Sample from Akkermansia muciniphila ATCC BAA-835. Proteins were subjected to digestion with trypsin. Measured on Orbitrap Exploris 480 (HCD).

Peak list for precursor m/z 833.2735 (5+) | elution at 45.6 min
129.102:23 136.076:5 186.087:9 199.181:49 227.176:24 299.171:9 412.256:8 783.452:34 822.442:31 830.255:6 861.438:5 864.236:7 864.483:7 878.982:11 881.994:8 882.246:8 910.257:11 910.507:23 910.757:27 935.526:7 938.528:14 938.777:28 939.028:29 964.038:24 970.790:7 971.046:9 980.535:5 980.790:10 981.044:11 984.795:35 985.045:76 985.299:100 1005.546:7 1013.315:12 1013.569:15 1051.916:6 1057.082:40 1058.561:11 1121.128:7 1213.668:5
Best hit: ILGQLNAGDLFRGLTPAALKWGILPAGHRINDPAPVFPR
Match confidence: 60%
Measured neutral mass: 4161.331 Da
Peaks accounted for:
y7 783.452
y15²⁺ 822.442
y16²⁺ 878.982
y17²⁺ 935.526
y18²⁺ 964.038
y19²⁺ 1057.082
y20²⁺ 1121.128
b2 227.176
b4 412.256
a2 199.181
int. LGQ 299.171